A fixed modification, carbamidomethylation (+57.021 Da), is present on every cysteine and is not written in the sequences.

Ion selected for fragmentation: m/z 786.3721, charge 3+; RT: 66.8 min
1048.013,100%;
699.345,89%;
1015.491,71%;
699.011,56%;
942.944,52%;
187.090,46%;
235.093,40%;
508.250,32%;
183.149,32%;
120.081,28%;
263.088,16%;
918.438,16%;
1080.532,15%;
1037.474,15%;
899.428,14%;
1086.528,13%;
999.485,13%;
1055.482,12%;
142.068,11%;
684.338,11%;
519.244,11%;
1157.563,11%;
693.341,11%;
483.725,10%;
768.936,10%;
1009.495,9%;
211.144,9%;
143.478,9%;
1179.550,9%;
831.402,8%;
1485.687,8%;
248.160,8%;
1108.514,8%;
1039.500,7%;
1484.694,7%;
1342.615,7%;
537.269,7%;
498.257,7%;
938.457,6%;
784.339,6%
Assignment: MMPLSAEISAFAAPSFFSAMTK with a sodium ion in place of a proton (+21.982 Da); the site is not settled
How sure: very likely
Runners-up: none close
Protein: Condensin complex subunit 1 (dpy-28, Q9U2M1) | Residues: 1152-1173 | Protein's organism: Caenorhabditis elegans
Peaks accounted for:
- 248.160: y2 +TK
- 537.269: y5 +SAM
- 684.338: y6 +F
- 831.402: y7 +F
- 918.438: y8 +S
- 1015.491: y9 +P
- 508.250: y9++
- 1086.528: y10 +A
- 1157.563: y11 +A
- 899.428: y17++
- 942.944: y18++ +S
- 999.485: y19++ +L
- 1048.013: y20++ +P
- 699.011: y20+++
- 263.088: b2 +MM
- 1342.615: b13
- 1039.500: y20-NH3++
- 235.093: a2
- 183.149: PL-CO internal
- 211.144: PL internal
- 120.081: imm F
- 699.345: y20+++ isotope

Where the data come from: The specimen is from Caenorhabditis elegans. Experimental condition: treatment: BS3 cross-linking; dose: 0.5 mM BS3; extract: in-gel trypsin digest of cross-linked bands. Cleaved with trypsin. Source instrument: Orbitrap Ascend.